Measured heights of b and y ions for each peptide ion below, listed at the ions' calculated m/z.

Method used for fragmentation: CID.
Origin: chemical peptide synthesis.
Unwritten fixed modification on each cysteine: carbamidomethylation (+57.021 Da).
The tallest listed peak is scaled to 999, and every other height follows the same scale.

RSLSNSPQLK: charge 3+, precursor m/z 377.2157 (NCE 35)
```
[147.11, 10] = y1
[243.16, 20] = y4++
[286.67, 20] = y5++
[323.17, 100] = b6++
[343.70, 20] = y6++
[357.22, 30] = b3
[371.70, 999] = b7++
[444.26, 30] = b4
[485.31, 120] = y4
[487.27, 10] = y9++
[492.27, 30] = b9++
[558.30, 30] = b5
[572.34, 20] = y5
```

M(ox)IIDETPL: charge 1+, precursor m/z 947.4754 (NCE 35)
```
[374.21, 90] = b3
[459.24, 50] = y4
[489.24, 70] = b4
[574.27, 10] = y5
[618.28, 130] = b5
[687.36, 30] = y6
[719.33, 999] = b6
[816.38, 20] = b7
```

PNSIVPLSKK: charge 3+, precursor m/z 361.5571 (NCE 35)
```
[147.11, 20] = y1
[212.10, 40] = b2
[286.69, 999] = y5++
[299.14, 30] = b3
[336.23, 30] = y6++
[412.22, 430] = b4
[436.28, 40] = y8++
[475.32, 80] = y4
[493.31, 130] = y9++
[511.29, 260] = b5
[572.38, 470] = y5
[608.34, 10] = b6
```

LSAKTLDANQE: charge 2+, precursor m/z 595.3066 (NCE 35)
```
[201.12, 30] = b2
[272.16, 30] = b3
[276.12, 110] = y2
[365.21, 30] = b7++
[400.26, 689] = b4
[400.73, 130] = b8++
[457.75, 50] = b9++
[459.73, 30] = y8++
[461.20, 280] = y4
[495.25, 579] = y9++
[501.30, 30] = b5
[521.78, 160] = b10++
[538.76, 40] = y10++
[689.31, 10] = y6
[729.41, 140] = b7
[790.36, 999] = y7
[914.49, 160] = b9
[989.49, 70] = y9
[1042.55, 160] = b10
```

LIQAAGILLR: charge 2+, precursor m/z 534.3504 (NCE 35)
```
[175.12, 130] = y1
[227.18, 260] = b2
[288.20, 280] = y2
[321.72, 30] = y6++
[355.23, 360] = b3
[401.29, 460] = y3
[421.27, 979] = y8++
[426.27, 290] = b4
[477.81, 110] = y9++
[497.31, 599] = b5
[514.37, 270] = y4
[554.33, 100] = b6
[571.39, 999] = y5
[642.43, 509] = y6
[667.41, 210] = b7
[713.47, 699] = y7
[780.50, 230] = b8
[841.53, 809] = y8
[893.58, 110] = b9
[954.61, 20] = y9
```

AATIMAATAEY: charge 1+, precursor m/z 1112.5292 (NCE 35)
```
[488.25, 20] = b5
[554.25, 20] = y5
[559.29, 60] = b6
[625.28, 40] = y6
[630.33, 90] = b7
[731.38, 140] = b8
[756.32, 40] = y7
[802.41, 260] = b9
[869.41, 20] = y8
[931.46, 999] = b10
```

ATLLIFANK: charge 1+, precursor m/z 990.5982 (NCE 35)
```
[286.18, 30] = b3
[332.19, 200] = y3
[399.26, 310] = b4
[479.26, 999] = y4
[512.34, 240] = b5
[592.35, 430] = y5
[659.41, 200] = b6
[705.43, 260] = y6
[730.45, 190] = b7
[818.51, 170] = y7
[844.49, 100] = b8
[919.56, 20] = y8
```

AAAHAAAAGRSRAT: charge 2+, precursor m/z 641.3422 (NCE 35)
```
[347.20, 15] = y3
[351.18, 246] = b4
[395.22, 15] = y8++
[422.21, 369] = b5
[424.73, 15] = b10++
[434.24, 123] = y4
[466.26, 61] = y10++
[493.25, 246] = b6
[534.79, 154] = y11++
[546.29, 999] = b12++
[564.29, 323] = b7
[570.31, 108] = y12++
[581.81, 615] = b13++
[605.82, 92] = y13++
[635.33, 92] = b8
[692.35, 46] = b9
[718.40, 77] = y7
[789.43, 77] = y8
[848.45, 138] = b10
[860.47, 123] = y9
[931.51, 92] = y10
[935.48, 15] = b11
```

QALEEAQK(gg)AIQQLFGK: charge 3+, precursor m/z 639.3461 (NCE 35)
```
[200.10, 20] = b2
[204.13, 160] = y2
[296.68, 10] = y5++
[313.19, 60] = b3
[351.20, 420] = y3
[360.71, 50] = y6++
[417.25, 110] = y7++
[442.23, 110] = b4
[452.77, 20] = y8++
[464.29, 220] = y4
[542.28, 20] = b9++
[571.27, 50] = b5
[573.84, 280] = y9++
[592.35, 290] = y5
[598.82, 60] = b10++
[642.31, 20] = b6
[662.85, 30] = b11++
[673.38, 200] = y11++
[720.40, 999] = y6
[726.88, 10] = b12++
[737.90, 420] = y12++
[770.37, 110] = b7
[783.42, 70] = b13++
[802.43, 380] = y13++
[833.49, 490] = y7
[856.95, 70] = b14++
[858.97, 470] = y14++
[885.46, 50] = b15++
[894.49, 80] = y15++
[904.53, 300] = y8
[1012.51, 10] = b8
[1146.66, 20] = y9
```

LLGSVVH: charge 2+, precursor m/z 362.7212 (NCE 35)
```
[156.08, 10] = y1
[227.18, 430] = b2
[284.20, 10] = b3
[354.21, 30] = y3
[441.25, 20] = y4
[498.27, 999] = y5
[611.35, 50] = y6
```